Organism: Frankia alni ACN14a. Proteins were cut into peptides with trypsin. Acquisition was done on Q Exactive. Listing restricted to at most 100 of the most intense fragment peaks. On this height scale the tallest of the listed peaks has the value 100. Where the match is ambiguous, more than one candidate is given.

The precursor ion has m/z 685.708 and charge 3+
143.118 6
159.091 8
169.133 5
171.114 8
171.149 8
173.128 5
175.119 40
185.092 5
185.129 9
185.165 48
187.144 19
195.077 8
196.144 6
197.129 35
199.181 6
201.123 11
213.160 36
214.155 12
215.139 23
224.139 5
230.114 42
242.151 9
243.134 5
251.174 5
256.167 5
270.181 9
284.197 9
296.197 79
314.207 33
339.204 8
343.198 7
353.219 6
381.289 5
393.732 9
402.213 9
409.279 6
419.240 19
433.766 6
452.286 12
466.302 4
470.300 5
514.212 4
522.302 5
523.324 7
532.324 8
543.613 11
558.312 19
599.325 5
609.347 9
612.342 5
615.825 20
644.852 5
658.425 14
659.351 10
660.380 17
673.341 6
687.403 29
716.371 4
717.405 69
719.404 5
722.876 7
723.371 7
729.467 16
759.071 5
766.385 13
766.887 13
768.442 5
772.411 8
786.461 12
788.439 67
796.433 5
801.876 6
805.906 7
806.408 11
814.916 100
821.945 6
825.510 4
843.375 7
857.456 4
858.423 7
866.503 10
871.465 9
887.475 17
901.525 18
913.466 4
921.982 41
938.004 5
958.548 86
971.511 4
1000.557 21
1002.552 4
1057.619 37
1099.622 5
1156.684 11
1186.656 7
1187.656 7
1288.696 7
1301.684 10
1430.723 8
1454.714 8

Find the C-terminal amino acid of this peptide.
R (arginine).

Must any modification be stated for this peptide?
No, there is none to report.

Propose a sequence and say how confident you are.
IVTLPSVDDLTDAVGRIDR - 0.99

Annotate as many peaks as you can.
175.119: y1; 786.461: y7; 393.732: y7(2+); 558.312: y10(2+); 615.825: y11(2+); 673.341: y12(2+); 722.876: y13(2+); 766.385: y14(2+); 814.916: y15(2+); 871.465: y16(2+); 921.982: y17(2+); 971.511: y18(2+); 213.160: b2; 314.207: b3; 599.325: y5-17; 768.442: y7-18; 805.906: y15-18(2+); 806.408: y15-17(2+); 913.466: y17-17(2+); 296.197: b3-18; 409.279: b4-18; 185.165: a2; 514.212: int. PSVDD; 766.887: y14(2+) 13C
Likely interfering peptide: TQIAVLEDSVLVEHFVTR, charge 3, m/z 686.04; its peaks: 230.114: b2; 343.198: b3; 522.302: y4; 887.475: y7; 1000.557: y8; 1099.622: y9; 1186.656: y10; 1301.684: y11; 1430.723: y12